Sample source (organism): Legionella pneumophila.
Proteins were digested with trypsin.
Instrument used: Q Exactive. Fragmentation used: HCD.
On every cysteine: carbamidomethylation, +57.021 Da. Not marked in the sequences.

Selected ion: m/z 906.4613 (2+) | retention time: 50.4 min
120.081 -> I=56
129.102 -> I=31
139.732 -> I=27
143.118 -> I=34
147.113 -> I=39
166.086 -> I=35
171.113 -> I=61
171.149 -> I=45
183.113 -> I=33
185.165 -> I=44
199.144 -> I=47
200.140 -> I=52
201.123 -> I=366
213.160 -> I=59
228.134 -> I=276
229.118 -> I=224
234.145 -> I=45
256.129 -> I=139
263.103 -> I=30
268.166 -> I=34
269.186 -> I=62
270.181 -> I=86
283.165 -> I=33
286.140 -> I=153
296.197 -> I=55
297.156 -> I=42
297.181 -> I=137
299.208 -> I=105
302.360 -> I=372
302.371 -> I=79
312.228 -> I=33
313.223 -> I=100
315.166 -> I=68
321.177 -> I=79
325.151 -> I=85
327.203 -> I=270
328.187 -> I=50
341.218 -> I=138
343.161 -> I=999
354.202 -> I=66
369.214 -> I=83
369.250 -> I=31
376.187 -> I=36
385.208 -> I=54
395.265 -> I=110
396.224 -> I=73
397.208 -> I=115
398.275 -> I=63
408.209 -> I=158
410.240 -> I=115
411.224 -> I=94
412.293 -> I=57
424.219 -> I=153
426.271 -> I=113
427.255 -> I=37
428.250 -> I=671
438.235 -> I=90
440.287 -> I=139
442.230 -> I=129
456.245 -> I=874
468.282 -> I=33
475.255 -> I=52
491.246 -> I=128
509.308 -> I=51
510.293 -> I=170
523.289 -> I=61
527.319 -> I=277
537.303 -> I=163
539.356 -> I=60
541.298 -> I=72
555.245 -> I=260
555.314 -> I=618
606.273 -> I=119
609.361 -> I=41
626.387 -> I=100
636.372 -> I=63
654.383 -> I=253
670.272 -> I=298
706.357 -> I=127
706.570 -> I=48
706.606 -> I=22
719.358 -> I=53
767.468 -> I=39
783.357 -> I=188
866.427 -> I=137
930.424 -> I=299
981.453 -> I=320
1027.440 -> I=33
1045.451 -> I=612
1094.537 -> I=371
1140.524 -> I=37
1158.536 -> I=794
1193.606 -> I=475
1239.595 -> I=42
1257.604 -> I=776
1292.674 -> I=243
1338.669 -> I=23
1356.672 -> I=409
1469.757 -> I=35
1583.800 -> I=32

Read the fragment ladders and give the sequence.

The precursor, m/z 906.4613 with charge state 2+, has neutral mass 1810.908 Da.

The y ions, taken from the C-terminus, build up from water plus a proton (19.018):
y1 147.113: +128.095 = K
y2 234.145: +87.032 = S
y3 321.177: +87.032 = S
y4 408.209: +87.032 = S
y5 555.245: +147.036 = M(+15.99)
y6 670.272: +115.027 = D
y7 783.357: +113.085 = L/I
y8 930.424: +147.067 = F
y9 1045.451: +115.027 = D
y10 1158.536: +113.085 = L/I
y11 1257.604: +99.068 = V
y12 1356.672: +99.068 = V
y13 1469.757: +113.085 = L/I
y? 1583.800: +114.043 = maybe N, or G + G
Remainder from the last y ion to MH+: 228.12 = possibly D + L/I, or E + V

We read the b series from the N-terminus, starting from a proton (1.007):
b2 229.118: +228.111 = possibly D + L/I, or E + V, or M + P
b3 286.140: +57.022 = G
b4 343.161: +57.021 = G
b5 456.245: +113.084 = L/I
b6 555.314: +99.069 = V
b7 654.383: +99.069 = V
b8 767.468: +113.085 = L/I

Together the steps give {228.111}GGLVVLDFLDM[Oxidation]SSSK, with each open stretch written as its mass. L stands for leucine or isoleucine, which have the same mass.

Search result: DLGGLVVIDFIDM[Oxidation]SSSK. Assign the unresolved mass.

The gap of 228.111 is DL, calculated 228.111.
Peptide mass: 1810.902 Da (calculated).

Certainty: 99%
Labelled peaks:
120.081  imm F
129.102  y1-H2O
143.118  int. LG-CO
147.113  y1
171.113  int. LG
171.149  int. VV-CO
185.165  int. LV-CO
199.144  int. VV
201.123  a2
213.160  int. LV
228.134  int. LGG
229.118  b2
234.145  y2
263.103  int. DF
270.181  int. GLV
286.140  b3
312.228  int. LVV
315.166  a4
321.177  y3
325.151  b4-H2O
327.203  int. GGLV
328.187  int. VID
341.218  int. LGGL
343.161  b4
369.250  int. GLVV
376.187  int. IDF
408.209  y4
427.255  int. VVID
428.250  a5
438.235  b5-H2O
456.245  b5
475.255  int. VIDF
491.246  y5-CH4SO
527.319  a6
537.303  b6-H2O
555.245  y5
555.314  b6
606.273  y6-CH4SO
626.387  a7
636.372  b7-H2O
654.383  b7
670.272  y6
719.358  y7-CH4SO
767.468  b8
783.357  y7
866.427  y8-CH4SO
930.424  y8
981.453  y9-CH4SO
1027.440  y9-H2O
1045.451  y9
1094.537  y10-CH4SO
1140.524  y10-H2O
1158.536  y10
1193.606  y11-CH4SO
1239.595  y11-H2O
1257.604  y11
1292.674  y12-CH4SO
1338.669  y12-H2O
1356.672  y12
1469.757  y13
1583.800  y15